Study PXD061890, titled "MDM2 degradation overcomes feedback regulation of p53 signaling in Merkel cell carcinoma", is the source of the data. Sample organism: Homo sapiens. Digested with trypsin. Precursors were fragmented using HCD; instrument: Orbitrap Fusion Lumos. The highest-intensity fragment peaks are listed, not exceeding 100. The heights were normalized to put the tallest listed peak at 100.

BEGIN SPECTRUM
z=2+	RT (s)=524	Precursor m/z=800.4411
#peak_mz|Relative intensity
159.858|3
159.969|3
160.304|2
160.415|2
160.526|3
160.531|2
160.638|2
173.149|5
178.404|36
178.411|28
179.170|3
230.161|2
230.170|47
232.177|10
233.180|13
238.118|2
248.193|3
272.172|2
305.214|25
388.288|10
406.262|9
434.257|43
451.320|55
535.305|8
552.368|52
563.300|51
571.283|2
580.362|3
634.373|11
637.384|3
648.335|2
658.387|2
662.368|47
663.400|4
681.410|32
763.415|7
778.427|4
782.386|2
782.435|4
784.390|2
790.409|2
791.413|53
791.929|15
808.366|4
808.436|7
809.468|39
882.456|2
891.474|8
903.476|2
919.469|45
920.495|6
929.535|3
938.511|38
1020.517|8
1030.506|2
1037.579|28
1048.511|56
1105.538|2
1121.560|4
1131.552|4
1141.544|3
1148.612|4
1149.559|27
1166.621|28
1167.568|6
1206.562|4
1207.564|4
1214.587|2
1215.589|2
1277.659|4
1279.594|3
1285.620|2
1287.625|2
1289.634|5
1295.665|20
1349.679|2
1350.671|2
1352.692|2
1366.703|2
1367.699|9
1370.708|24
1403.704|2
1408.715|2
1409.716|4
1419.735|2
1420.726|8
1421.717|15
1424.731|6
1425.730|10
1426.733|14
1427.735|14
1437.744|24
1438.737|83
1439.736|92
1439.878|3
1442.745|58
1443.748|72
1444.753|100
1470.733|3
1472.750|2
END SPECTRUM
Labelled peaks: 451.320 is y1; 552.368 is y2; 681.410 is y3; 809.468 is y4; 938.511 is y5; 1037.579 is y6; 1166.621 is y7; 434.257 is b1; 563.300 is b2; 662.368 is b3; 791.413 is b4; 919.469 is b5; 1048.511 is b6; 1149.559 is b7; 663.400 is y3-H2O; 920.495 is y5-H2O; 1148.612 is y7-H2O; 1030.506 is b6-H2O; 1131.552 is b7-H2O; 406.262 is a1; 535.305 is a2; 634.373 is a3; 763.415 is a4; 891.474 is a5; 1020.517 is a6; 1121.560 is a7; 791.929 is parent-NH3^2+; 305.214 is whole tag
Best hit: (+304.21)-EEVEQETK(+304.21)
Est. probability: 0.99
Chemical formula: C56[13C]14H116N12[15N]4O25; Monoisotopic mass: 1598.8649 Da; Intensity explained: 46%; Protein match: Neurofilament medium polypeptide (NEFM, P07197); Taxon: Homo sapiens